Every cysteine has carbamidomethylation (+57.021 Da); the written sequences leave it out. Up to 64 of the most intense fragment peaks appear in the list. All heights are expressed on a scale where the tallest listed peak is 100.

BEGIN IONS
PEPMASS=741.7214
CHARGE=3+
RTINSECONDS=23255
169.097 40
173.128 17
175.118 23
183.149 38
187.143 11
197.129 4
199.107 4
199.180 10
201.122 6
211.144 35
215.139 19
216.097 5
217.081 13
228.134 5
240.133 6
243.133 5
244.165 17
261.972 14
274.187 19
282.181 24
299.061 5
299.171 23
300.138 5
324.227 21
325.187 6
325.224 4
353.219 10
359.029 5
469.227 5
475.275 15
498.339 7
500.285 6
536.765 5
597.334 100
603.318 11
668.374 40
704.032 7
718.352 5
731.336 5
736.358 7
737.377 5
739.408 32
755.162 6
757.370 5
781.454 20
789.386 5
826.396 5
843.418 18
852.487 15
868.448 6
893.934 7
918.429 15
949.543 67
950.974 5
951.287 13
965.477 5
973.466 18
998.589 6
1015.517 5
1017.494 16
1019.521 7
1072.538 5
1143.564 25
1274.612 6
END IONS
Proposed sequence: LTGDPNLDFVAMPALAPPEVR, probability 99%
Modified residues: none
Intensity explained: 57%
Cleavages seen: 13 of 20
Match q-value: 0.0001
From protein: GTP-binding nuclear protein (TRIADDRAFT_50649, B3S4L7)
Residues: 172-192
Ions assigned: 597.33: y5, 949.54: y9, 169.10: internal-PA, 668.37: y6, 1143.56: b11, 282.18: internal-PAL, 299.17: y5++, 175.12: y1, 781.45: y7, 215.14: b2, 274.19: y2, 973.47: b9, 244.17: a3, 475.28: y9++, 852.49: y8, 187.14: a2, 353.22: internal-PALA, 500.29: y4, 325.19: internal-PNL, 1274.61: b12, 826.40: b8, 300.14: internal-AMP, 1072.54: b10, 228.13: internal-NL, 197.13: b2-H2O

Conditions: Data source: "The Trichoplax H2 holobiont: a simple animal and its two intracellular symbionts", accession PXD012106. organism=Trichoplax sp. H2. Recorded for this sample: material: whole animals. Digestion enzyme: trypsin. MS instrument: Q Exactive | fragmentation: HCD.